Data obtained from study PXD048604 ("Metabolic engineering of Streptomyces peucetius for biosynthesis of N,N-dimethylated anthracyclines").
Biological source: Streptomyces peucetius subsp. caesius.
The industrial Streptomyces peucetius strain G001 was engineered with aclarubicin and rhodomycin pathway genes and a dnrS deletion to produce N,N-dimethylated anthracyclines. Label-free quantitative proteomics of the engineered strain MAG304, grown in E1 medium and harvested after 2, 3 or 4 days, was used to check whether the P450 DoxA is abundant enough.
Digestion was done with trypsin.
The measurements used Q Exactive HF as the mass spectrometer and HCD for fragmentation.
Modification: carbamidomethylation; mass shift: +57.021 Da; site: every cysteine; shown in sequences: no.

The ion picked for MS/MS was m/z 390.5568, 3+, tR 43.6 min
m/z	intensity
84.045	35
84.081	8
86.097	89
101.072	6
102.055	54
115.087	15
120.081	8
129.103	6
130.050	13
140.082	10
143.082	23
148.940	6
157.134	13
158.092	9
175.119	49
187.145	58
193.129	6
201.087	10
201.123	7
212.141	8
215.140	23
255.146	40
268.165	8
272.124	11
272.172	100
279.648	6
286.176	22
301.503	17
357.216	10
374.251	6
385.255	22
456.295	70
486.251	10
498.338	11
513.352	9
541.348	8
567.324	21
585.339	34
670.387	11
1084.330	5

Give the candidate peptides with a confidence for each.
TLAAEVEAIPR [0.99]

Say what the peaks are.
272.172 -> y2; 86.097 -> imm(L/I); 456.295 -> y4; 187.145 -> a2; 102.055 -> imm(E); 175.119 -> y1; 255.146 -> y2-17; 84.045 -> imm(E-18); 585.339 -> y5; 215.140 -> b2; 143.082 -> AA internal; 385.255 -> y3; 286.176 -> b3; 567.324 -> b6-18; 115.087 -> AA-28 internal; 272.124 -> AAE internal; 357.216 -> b4; 486.251 -> b5; 201.087 -> AE internal; 158.092 -> y1-17; 268.165 -> b3-18; 193.129 -> y3^2+